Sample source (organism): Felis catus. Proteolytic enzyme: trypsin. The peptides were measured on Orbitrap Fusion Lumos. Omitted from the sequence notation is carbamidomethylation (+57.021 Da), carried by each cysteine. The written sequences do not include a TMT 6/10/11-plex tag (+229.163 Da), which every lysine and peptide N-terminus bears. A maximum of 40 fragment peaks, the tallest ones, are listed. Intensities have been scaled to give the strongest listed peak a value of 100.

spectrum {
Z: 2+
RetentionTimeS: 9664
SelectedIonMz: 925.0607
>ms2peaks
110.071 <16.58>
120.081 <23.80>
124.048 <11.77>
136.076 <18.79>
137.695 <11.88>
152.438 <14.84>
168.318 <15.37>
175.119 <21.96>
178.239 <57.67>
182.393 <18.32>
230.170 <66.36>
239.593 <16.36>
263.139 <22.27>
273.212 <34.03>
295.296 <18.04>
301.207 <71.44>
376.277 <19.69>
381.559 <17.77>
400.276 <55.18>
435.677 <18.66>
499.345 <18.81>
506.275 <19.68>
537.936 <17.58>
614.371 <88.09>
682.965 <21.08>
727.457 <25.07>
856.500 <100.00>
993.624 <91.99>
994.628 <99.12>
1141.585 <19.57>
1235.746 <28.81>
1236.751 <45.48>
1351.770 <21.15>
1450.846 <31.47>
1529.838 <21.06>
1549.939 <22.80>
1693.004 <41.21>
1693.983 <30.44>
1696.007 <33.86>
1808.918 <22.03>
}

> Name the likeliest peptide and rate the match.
{"AVVDLEPPWILVLR": "almost certain, 99%"}

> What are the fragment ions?
175.119 is y1, 230.170 is tag ion, 273.212 is a1, 301.207 is b1, 400.276 is b2, 499.345 is b3, 614.371 is b4, 727.457 is b5, 856.500 is b6, 993.624 is y8, 994.628 is y8 M+1, 1235.746 is y10

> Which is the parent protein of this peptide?
Ig-like domain-containing protein (FCGR2B, A0ABI7XBL7), residues 49 to 62.

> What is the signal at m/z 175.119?
m/z 175.119 represents y1, namely the last residue (R), charge 1+.

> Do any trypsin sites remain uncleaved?
Zero missed sites.